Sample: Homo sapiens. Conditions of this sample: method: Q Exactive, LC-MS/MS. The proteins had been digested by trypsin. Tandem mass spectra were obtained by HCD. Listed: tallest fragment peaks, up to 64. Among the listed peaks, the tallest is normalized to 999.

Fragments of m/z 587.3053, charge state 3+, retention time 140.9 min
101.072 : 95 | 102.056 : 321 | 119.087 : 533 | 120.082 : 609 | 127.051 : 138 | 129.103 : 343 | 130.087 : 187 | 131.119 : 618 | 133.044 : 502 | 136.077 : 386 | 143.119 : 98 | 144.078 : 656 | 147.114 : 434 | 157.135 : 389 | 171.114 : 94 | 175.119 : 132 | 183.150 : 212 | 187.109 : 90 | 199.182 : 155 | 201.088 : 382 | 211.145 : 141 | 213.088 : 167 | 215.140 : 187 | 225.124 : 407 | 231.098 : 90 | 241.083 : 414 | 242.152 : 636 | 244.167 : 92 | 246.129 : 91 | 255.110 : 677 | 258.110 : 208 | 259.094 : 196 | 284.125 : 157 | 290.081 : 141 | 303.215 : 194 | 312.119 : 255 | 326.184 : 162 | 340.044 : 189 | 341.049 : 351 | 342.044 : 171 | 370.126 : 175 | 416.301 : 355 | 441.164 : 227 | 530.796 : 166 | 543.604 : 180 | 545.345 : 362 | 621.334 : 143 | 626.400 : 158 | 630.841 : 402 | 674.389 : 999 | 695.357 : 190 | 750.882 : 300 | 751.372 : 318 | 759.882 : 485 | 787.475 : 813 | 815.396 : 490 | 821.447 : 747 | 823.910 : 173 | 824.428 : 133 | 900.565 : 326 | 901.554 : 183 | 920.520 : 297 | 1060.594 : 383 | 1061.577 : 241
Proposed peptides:
* IQEEAQ[Deamidated]C[Carbamidomethyl]LIEELRK	0.99
Modifications: deamidation on Q6 and carbamidomethylation on C7 | Molecular formula: C74H126N20O27S | Precursor error: +6.7 ppm | Bond coverage: 12 of 13 | Precursor neutral mass: 1758.894 Da
Identified fragments:
y(1)	147.114
y(2)	303.215
y(3)	416.301
y(4)	545.345
y(5)	674.389
y(6)	787.475
y(7)	900.565
y(8)	1060.594
y(8)^2	530.796
y(10)^2	630.841
y(11)^2	695.357
y(12)^2	759.882
y(13)^2	823.910
b(2)	242.152
y(1)-H2O	129.103
y(1)-NH3	130.087
y(12)-H2O^2	750.882
y(12)-NH3^2	751.372
y(13)-NH3^2	815.396
b(2)-NH3	225.124
Q immonium	101.072
E immonium	102.056
C(cam) immonium	133.044